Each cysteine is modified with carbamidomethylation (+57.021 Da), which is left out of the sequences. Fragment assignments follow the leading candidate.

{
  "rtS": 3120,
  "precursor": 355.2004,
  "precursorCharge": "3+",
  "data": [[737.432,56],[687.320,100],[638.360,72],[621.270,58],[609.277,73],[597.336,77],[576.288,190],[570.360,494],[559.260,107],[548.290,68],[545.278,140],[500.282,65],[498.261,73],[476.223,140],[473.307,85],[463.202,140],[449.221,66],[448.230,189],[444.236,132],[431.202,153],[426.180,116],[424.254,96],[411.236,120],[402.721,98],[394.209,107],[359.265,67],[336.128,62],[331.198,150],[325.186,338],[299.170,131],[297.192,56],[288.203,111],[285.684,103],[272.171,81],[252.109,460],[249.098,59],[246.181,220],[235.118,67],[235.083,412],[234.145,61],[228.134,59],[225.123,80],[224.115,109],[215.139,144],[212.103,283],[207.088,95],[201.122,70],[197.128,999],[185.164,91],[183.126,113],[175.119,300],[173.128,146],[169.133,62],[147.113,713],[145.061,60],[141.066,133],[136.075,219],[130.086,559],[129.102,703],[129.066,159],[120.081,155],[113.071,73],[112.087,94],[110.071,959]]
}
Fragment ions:
imm H	110.071
y1-H2O	129.102
y1-NH3	130.086
y1	147.113
a2	215.139
b2-H2O	225.123
y2	246.181
y5^2	285.684
int PNI	325.186
y3	359.265
y7-NH3^2	402.721
y7^2	411.236
int PNIV	424.254
int NHPN	463.202
y4	473.307
b4-H2O	476.223
y5	570.360
b6-H2O	687.320
Peptide matches:
1. ELNHPNIVK - 99%
Modified residues: none | Elemental formula: C47H78N14O14 | Theoretical neutral mass: 1062.5822 Da | Explained intensity: 44% | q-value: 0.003 | Taxon: Mus musculus | Residues the ladder does not order: E1-L2, N3-H4

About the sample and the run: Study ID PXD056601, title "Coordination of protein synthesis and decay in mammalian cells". Taxonomy: Mus musculus. Protease for the digest: trypsin. The spectra come from Orbitrap Exploris 480, and fragmentation was by HCD.